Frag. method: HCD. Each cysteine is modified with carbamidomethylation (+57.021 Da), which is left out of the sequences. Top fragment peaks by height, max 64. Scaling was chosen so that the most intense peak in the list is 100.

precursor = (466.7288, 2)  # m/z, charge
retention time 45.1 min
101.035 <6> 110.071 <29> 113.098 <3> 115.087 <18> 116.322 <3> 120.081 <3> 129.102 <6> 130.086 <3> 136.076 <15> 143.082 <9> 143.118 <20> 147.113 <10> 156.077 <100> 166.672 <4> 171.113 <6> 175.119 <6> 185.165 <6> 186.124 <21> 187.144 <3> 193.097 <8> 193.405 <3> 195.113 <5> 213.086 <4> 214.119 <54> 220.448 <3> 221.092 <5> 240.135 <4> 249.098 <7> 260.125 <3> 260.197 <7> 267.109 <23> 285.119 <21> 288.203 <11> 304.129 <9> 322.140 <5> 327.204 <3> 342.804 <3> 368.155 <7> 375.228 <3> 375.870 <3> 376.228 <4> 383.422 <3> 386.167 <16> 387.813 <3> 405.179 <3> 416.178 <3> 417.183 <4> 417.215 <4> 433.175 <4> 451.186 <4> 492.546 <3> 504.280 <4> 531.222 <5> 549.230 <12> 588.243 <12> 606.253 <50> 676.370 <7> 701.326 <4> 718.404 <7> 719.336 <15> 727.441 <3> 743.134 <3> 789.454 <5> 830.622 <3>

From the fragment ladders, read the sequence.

A neutral mass of 931.443 Da follows from the precursor at m/z 466.7288 with charge 2+.

y ions in order from the C-terminus, measured from water plus a proton (19.018):
y1 156.077: +137.059 = H
y2 285.119: +129.042 = E
y3 386.167: +101.048 = T
y4 549.230: +163.063 = Y
y5 606.253: +57.023 = G
y6 719.336: +113.083 = L/I
Difference between MH+ and the last y ion: 213.11 = a gap that may be G + R, or N + V (this step gives no order)

b series, N-terminal end first, starting from the mass of a proton (1.007):
b1 101.035: +100.028 = G with the terminal +43.01
b2 214.119: +113.084 = L/I
b3 327.204: +113.085 = L/I

Peptide matched to the spectrum: [Carbamyl]-GILGYTEH, computed mass 931.440 Da. The steps do not tell L from I, so the letters chosen there are not shown by the ladders.

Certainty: 99%
Ions assigned:
m/z 156.077: y1
m/z 214.119: b2
m/z 606.253: y5
m/z 110.071: imm H
m/z 267.109: y2-H2O
m/z 285.119: y2
m/z 186.124: a2
m/z 143.118: internal-LG-CO
m/z 386.167: y3
m/z 719.336: y6
m/z 136.076: imm Y
m/z 549.230: y4
m/z 588.243: y5-H2O
m/z 304.129: internal-GYT-H2O
m/z 193.097: internal-GY-CO
m/z 368.155: y3-H2O
m/z 171.113: internal-LG
m/z 101.035: b1
m/z 322.140: internal-GYT
m/z 221.092: internal-GY
m/z 531.222: y4-H2O
m/z 701.326: y6-H2O
m/z 451.186: internal-GYTE
m/z 327.204: b3